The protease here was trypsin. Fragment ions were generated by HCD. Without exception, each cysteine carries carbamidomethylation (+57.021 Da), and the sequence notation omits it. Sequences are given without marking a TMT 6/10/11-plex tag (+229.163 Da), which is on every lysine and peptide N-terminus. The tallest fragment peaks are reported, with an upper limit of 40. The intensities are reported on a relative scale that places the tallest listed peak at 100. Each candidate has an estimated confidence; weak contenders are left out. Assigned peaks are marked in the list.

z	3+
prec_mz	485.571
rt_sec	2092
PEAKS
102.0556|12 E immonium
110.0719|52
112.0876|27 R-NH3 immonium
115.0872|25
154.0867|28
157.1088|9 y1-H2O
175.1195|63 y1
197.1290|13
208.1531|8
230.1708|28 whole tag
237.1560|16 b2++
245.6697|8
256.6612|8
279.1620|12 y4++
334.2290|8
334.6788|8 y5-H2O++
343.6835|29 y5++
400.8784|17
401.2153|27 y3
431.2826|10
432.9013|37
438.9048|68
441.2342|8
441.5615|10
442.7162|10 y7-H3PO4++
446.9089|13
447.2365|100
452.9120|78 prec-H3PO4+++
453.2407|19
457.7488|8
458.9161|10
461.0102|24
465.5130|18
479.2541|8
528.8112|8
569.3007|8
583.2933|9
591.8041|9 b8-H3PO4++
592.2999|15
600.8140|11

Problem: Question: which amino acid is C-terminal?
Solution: R, that is, arginine.

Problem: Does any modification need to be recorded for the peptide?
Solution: Yes, this peptide carries phosphorylation on S3.

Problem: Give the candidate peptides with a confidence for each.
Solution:
  SRS(ph)EERPER 85%
  S(ph)RSEERPER 10%

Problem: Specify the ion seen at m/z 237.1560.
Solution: The ion b2++ gives the peak at m/z 237.1560; it corresponds to the first 2 residues (SR), charge 2+.

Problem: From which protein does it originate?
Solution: Delphilin (Grid2ip, Q0QWG9), residues 222 to 230.